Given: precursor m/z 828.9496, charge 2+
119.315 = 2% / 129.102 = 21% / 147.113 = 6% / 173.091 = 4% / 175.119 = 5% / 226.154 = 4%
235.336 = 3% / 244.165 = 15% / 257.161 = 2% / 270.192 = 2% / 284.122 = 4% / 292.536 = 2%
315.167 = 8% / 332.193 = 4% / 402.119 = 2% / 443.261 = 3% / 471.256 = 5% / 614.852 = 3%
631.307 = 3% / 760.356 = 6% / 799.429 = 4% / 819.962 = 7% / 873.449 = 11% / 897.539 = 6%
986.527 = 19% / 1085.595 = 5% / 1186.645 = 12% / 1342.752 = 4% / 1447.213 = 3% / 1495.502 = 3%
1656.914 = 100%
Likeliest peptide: KGEGVTVLLENNAGQK
Confidence in the match: 0.99
Alternatives: nothing close
Precursor error: +0.2 ppm
Source protein: Probable endonuclease 4 (nfo, A0A060HHG5)
Location: 142-157
Neutral mass: 1655.885 Da
Explained peaks: 147.11: y1, 332.19: y3, 631.31: y6, 760.36: y7, 873.45: y8, 986.53: y9, 1085.60: y10, 1186.65: y11, 315.17: b3, 471.26: b5, 897.54: b9, 129.10: y1-H2O, 257.16: y2-H2O, 443.26: a5

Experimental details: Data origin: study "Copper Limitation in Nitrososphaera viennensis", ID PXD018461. Species: Nitrososphaera viennensis EN76. Biomass filtered, bead-beating lysis, TRIzol protein extraction, methanol/acetone wash, in-solution Lys-C/trypsin digestion, desalting; 0.5 µg peptides on EASY-Spray C18, label-free DDA HCD on Q Exactive Plus. Conditions of this sample: strain: EN76; material: cells; treatment: copper limitation (TETA chelator); time: 13 days; extract: TRIzol protein extract. Proteins were subjected to digestion with trypsin. These spectra were measured on Q Exactive Plus. Where isotope peaks gave a fragment's charge, it was converted to its singly charged m/z.